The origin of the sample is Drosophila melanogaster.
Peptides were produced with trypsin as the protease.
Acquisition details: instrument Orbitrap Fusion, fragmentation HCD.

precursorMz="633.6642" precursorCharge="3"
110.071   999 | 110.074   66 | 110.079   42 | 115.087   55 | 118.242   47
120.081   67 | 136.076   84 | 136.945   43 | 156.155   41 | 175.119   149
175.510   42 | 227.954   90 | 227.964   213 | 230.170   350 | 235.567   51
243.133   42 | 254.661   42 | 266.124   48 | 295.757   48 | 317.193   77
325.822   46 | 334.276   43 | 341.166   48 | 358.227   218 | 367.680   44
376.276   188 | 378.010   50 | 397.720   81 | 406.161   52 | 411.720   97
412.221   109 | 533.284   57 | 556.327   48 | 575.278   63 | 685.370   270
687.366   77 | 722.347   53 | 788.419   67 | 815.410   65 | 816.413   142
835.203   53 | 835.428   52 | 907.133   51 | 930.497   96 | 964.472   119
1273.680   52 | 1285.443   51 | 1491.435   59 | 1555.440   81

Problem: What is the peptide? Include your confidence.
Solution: [TMT6plex]-QPTEHLEIFEEAAR, 0.99

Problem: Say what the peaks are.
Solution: 110.071 -> imm H; 120.081 -> imm F; 175.119 -> y1; 230.170 -> tag ion; 243.133 -> internal LE; 317.193 -> y3; 358.227 -> b1; 406.161 -> internal FEE; 411.720 -> b5 2+; 556.327 -> b3; 575.278 -> y5; 685.370 -> b4; 722.347 -> y6; 835.428 -> y7; 964.472 -> y8

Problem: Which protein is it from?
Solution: DNA replication licensing factor Mcm5 (Mcm5, Q9VGW6), residues 86 to 99.

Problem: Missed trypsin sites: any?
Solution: No.